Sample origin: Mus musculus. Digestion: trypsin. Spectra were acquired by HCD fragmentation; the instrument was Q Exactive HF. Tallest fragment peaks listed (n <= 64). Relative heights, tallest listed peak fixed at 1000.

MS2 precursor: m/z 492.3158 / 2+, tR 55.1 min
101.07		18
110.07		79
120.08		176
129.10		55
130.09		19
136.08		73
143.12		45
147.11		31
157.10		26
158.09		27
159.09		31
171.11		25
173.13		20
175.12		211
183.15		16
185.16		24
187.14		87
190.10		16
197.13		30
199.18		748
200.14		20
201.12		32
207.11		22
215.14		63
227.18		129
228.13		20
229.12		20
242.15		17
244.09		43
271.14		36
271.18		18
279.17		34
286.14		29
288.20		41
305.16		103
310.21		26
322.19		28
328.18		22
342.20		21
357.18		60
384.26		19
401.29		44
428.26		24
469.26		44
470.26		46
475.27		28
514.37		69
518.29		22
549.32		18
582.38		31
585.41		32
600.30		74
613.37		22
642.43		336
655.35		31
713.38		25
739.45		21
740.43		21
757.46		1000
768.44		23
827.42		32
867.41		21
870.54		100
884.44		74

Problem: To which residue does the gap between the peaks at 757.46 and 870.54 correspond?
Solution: The residue matching the gap of 113.08 is leucine or isoleucine (L/I), residue mass 113.08.

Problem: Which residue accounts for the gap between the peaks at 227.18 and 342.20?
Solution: Subtraction gives 115.02, which matches the residue mass of aspartate (D) (115.03).

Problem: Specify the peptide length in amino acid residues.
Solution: 9 amino acid residues.

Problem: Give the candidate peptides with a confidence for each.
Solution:
  LIDGALLLR (99%)

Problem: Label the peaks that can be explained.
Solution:
y1 175.12
y2 288.20
y3 401.29
y4 514.37
y5 585.41
y6 642.43
y7 757.46
y8 870.54
b2 227.18
b3 342.20
b5 470.26
y1-NH3 158.09
y2-NH3 271.18
y3-NH3 384.26
y7-H2O 739.45
y7-NH3 740.43
a2 199.18
internal-ID-CO 201.12
internal-ID 229.12
internal-GAL 242.15
internal-DGA 244.09
internal-IDG 286.14
internal-IDGA 357.18